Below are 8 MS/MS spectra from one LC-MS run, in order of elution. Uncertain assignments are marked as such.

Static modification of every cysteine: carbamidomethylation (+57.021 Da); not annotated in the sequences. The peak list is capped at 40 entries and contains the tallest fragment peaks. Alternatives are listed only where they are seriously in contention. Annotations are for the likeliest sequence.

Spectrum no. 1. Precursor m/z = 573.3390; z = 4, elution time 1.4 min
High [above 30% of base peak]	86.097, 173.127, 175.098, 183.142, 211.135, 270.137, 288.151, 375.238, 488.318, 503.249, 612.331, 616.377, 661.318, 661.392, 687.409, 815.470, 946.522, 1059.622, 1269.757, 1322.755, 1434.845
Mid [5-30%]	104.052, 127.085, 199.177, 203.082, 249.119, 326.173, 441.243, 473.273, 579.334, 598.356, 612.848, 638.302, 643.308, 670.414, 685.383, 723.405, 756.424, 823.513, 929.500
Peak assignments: 823.513: y(7); 612.848: y(11)++; 661.392: y(12)++ +P; 1434.845: y(13) +L; 288.151: b(3) +SSL; 86.097: immonium L/I
Best hit: SSLILQTLLPTAQTLLNHAKK
Reliability: 0.90
Taxon: Helicobacter pylori
Probably mixed in: AMFTPLIMQAQLSLR (3+, m/z 573.98): 488.318: y(4); 616.377: y(5); 687.409: y(6); 815.470: y(7)

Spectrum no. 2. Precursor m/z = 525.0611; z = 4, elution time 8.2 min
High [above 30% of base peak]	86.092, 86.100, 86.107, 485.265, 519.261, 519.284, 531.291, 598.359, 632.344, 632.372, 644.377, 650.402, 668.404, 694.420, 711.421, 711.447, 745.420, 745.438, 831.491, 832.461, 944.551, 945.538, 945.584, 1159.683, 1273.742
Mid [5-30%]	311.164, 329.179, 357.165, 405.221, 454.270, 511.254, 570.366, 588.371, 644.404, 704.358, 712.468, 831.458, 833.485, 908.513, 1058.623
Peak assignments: 531.291: y(4); 644.377: y(5) +L; 745.438: y(6) +T; 832.461: y(7) +S; 945.538: y(8) +L; 1058.623: y(9) +I; 1159.683: y(10) +T; 1273.742: y(11) +N; 485.265: b(4); 598.359: b(5) +I; 711.447: b(6) +I; 694.420: b(6)-NH3; 668.404: b(12)-NH3++; 329.179: int LNT
Best hit: KLNEIILNTILSTLNNRK
Reliability: 0.99
Taxon: Helicobacter pylori

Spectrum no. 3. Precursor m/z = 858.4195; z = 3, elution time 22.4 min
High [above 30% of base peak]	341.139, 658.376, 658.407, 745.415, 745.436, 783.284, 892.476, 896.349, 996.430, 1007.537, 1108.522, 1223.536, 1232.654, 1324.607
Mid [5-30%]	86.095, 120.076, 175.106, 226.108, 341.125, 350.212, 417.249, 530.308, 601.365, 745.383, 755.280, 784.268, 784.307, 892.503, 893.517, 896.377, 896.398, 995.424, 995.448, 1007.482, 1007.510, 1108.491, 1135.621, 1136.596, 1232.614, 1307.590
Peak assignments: 417.249: y(3) +IER; 601.365: y(5) +AI; 658.376: y(6) +G; 745.415: y(7) +S; 892.476: y(8) +F; 1007.510: y(9) +D; 1232.614: y(11) +PQ; 86.095: immonium L/I
Best hit: CEPFEHLVIDTPQDFSGAIIER
Reliability: 0.90
Taxon: Helicobacter pylori

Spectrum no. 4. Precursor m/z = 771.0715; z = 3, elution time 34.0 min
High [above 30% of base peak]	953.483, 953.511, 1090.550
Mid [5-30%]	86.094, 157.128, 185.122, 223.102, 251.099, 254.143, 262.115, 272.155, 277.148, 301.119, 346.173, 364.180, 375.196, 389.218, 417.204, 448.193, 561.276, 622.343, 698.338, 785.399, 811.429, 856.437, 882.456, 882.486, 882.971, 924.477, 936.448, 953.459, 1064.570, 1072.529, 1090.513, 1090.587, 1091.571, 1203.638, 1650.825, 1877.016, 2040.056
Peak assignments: 622.343: y(5); 785.399: y(6) +Y; 856.437: y(7) +A; 953.483: y(8) +P; 1090.550: y(9) +H; 1203.638: y(10) +I; 1650.825: y(13) +FNW; 882.456: y(14)++ +L; 1877.016: y(15) +L; 2040.056: y(16) +Y; 936.448: y(8)-NH3; 1090.587: b(9)-H2O; 1091.571: b(9)-NH3
Best hit: ALSYLLFNWIHPAYGYNIR
Reliability: 0.99

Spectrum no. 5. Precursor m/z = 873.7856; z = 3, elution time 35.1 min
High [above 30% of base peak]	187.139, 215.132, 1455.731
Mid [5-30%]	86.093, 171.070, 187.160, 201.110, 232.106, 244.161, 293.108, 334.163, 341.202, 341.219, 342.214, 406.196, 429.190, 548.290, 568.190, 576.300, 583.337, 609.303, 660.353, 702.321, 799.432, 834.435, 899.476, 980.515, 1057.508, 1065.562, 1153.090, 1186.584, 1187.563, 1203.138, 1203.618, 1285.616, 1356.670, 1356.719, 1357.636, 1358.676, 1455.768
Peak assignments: 244.161: y(2) +PK; 341.219: y(3) +P; 799.432: y(7); 1057.508: y(9) +EE; 1285.616: y(11) +VE; 1356.670: y(12) +A; 1455.731: y(13) +V; 834.435: y(15)++ +IV; 980.515: y(17)++ +YE; 660.353: b(7); 1065.562: b(10) +YEI; 406.196: int LYE
Best hit: TLTSSGLYEIVVAVEEESENKPPK
Reliability: 0.90

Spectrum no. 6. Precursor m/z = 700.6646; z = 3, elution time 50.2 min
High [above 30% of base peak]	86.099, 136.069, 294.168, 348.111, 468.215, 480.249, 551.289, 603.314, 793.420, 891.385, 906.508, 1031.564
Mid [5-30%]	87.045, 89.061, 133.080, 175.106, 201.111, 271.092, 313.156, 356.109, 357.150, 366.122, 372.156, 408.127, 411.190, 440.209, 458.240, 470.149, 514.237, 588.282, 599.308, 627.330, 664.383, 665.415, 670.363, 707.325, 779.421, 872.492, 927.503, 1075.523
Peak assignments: 551.289: y(4); 664.383: y(5) +L; 793.420: y(6) +E; 906.508: y(7) +L; 366.122: b(3) +DSY; 707.325: b(6) +LVE; 86.099: immonium L/I
Best hit: DSYLVEDENELELAWFK
Reliability: 0.45
Other contenders: DSYLVEDENELEIAWFK (confidence 0.45)
Mass alone cannot separate the I and L versions.

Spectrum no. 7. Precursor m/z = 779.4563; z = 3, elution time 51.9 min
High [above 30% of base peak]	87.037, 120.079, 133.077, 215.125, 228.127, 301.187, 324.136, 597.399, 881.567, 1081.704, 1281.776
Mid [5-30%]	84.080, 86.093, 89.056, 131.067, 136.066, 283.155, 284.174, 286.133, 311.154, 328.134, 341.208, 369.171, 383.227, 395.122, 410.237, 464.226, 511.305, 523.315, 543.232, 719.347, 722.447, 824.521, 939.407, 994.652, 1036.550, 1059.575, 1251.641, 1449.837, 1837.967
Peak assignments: 597.399: y(5); 824.521: y(7) +IN; 881.567: y(8) +G; 994.652: y(9) +L; 1281.776: y(12) +SLS; 523.315: b(5)-H2O; 86.093: immonium L/I
Best hit: INLLSLSDAQSLSLGINPVLLR
Reliability: 0.60

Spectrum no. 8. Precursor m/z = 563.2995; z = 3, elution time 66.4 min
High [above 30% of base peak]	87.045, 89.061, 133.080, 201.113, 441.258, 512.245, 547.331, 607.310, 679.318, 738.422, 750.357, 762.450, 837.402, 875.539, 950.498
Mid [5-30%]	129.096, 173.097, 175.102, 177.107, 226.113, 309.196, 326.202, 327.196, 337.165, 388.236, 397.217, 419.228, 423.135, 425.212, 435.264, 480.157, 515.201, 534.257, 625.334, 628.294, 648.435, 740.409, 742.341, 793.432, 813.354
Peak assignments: 435.264: y(3) +FLR; 762.450: y(6) +DVL; 875.539: y(7) +L; 515.201: b(5); 628.294: b(6) +I; 742.341: b(7) +N
Best hit: DQGVDINALDVLFLR
Reliability: 0.90
Taxon: Helicobacter pylori

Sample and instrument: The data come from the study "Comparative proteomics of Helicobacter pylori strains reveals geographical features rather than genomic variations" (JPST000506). Experimental condition: organism: Helicobacter pylori. The digest was prepared with trypsin.